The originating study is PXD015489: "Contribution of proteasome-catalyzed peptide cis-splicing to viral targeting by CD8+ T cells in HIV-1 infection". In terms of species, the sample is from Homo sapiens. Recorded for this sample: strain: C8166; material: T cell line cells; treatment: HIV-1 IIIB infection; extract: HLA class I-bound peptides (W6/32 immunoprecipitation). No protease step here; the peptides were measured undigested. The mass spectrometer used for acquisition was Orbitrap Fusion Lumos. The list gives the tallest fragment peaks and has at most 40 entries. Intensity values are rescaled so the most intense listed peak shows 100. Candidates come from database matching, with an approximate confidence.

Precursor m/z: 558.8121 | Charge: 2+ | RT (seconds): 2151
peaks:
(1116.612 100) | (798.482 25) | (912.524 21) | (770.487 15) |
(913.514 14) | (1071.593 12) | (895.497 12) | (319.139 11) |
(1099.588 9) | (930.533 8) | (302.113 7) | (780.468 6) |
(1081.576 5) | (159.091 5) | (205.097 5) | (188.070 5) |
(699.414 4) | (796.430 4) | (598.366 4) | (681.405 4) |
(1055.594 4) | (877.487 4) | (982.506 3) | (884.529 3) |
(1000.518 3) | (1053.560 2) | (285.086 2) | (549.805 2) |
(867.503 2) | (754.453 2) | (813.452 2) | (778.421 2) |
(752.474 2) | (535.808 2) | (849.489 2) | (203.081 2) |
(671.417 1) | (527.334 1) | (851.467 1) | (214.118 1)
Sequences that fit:
1) REKLATVNW (0.99)
Elemental formula: C50H81N15O14
Monoisotopic mass: 1115.6087 Da
Intensity explained: 71%
Backbone bonds with an ion: 5 of 8
Source protein: Zinc finger protein-like 1 (ZFPL1, O95159)
Neutral mass: 1115.610 Da
Residues whose order the peaks leave open: R1-L4
Annotation:
W immonium: 159.091
y1: 205.097
y2-NH3: 302.113
y2: 319.139
b4: 527.334
precursor-H2O 2+: 549.805
b5: 598.366
a6: 671.417
b6-H2O: 681.405
b6: 699.414
a7: 770.487
b7-H2O: 780.468
b7: 798.482
a8: 884.529
b8-NH3: 895.497
b8: 912.524
precursor: 1116.612